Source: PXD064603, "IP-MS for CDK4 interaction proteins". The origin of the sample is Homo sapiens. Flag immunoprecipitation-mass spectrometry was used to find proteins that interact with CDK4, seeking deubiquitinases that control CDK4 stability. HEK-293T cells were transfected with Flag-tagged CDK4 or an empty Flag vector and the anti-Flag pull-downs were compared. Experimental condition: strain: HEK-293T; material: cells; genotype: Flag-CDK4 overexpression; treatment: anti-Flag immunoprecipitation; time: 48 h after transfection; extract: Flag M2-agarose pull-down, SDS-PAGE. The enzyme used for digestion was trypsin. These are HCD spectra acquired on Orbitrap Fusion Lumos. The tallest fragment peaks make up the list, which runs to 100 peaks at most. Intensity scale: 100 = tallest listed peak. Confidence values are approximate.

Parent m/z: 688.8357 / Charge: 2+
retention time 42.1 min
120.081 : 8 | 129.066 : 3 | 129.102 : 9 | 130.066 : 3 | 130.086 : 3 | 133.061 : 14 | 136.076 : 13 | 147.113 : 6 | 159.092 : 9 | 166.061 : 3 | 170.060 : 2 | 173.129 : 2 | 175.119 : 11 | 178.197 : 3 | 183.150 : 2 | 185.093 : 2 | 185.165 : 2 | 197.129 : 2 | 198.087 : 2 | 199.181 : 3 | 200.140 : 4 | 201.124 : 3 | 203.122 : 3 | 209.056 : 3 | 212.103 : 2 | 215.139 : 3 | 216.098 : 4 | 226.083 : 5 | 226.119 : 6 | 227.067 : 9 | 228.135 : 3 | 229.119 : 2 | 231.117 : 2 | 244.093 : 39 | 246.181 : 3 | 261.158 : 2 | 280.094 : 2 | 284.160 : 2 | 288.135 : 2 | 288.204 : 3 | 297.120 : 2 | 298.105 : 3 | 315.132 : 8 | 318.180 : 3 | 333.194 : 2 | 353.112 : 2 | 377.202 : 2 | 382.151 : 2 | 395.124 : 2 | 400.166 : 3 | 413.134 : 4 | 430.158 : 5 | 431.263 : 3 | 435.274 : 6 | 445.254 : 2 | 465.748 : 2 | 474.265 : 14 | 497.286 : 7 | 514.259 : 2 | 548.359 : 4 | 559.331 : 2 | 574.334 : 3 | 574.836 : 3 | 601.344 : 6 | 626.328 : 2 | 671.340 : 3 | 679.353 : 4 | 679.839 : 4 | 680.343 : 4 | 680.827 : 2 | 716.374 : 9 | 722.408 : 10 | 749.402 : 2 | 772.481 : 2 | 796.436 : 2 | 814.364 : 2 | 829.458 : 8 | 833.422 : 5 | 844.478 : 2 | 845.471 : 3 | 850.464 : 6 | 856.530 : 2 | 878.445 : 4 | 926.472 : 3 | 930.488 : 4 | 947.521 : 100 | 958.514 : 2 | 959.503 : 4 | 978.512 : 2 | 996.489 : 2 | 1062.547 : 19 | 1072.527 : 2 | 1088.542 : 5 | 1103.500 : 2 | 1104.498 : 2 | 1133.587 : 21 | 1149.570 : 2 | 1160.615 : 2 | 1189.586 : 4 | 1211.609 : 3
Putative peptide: DQADPQC(pam)LFLR
Confidence in the match: 90%
Modified residues: propionamide on C7
Theoretical neutral mass: 1375.6554 Da
Precursor mass error: +1.0 ppm
Matched intensity: 56%
Bonds covered: 9 of 10
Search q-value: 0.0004
Fragment ions: 175.119 (y1); 288.204 (y2); 435.274 (y3); 548.359 (y4); 722.408 (y5); 850.464 (y6); 947.521 (y7); 474.265 (y7^2); 1062.547 (y8); 1133.587 (y9); 244.093 (b2); 315.132 (b3); 430.158 (b4); 930.488 (y7-NH3); 465.748 (y7-NH3^2); 226.083 (b2-H2O); 227.067 (b2-NH3); 297.120 (b3-H2O); 298.105 (b3-NH3); 413.134 (b4-NH3); 216.098 (a2); 679.839 (parent-H2O^2); 226.119 (int PQ); 400.166 (int PQC(pam)); 120.081 (imm F); 680.343 (parent-H2O^2 M+1)